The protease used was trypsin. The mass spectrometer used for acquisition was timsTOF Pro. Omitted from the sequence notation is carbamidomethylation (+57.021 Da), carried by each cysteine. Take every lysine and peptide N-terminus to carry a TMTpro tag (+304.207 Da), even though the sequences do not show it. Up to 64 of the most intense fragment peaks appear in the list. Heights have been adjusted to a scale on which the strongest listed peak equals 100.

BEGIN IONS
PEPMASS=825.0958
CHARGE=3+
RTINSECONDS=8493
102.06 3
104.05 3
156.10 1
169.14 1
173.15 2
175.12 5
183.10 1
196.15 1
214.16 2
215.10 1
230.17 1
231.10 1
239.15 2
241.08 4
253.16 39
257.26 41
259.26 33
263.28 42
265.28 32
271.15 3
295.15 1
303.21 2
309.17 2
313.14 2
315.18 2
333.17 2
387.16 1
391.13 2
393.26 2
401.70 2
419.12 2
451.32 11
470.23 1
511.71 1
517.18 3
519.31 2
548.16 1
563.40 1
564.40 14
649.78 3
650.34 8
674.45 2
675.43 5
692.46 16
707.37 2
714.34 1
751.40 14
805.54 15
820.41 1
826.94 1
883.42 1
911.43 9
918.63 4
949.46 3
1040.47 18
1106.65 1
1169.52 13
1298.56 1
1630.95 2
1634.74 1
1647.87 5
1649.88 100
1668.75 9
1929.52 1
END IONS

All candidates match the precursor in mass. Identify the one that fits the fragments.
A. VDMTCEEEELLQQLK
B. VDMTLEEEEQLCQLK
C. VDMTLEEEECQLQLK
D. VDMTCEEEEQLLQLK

Select D (VDMTCEEEEQLLQLK). For the b and y ions, the match counts are 10 for A, 6 for B, 8 for C and 13 for D.

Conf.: 99%
Peaks accounted for: imm. E = 102.06, imm. M = 104.05, internal TCE = 391.13, internal CEE = 419.12, y1 = 451.32, internal EEEE = 517.18, b2 = 519.31, internal CEEE = 548.16, y2 = 564.40, b3 = 650.34, y3-H2O = 674.45, y3-NH3 = 675.43, y3 = 692.46, b4 = 751.40, y4 = 805.54, b5 = 911.43, y5 = 918.63, b6 = 1040.47, b7 = 1169.52, b8 = 1298.56, b11 = 1668.75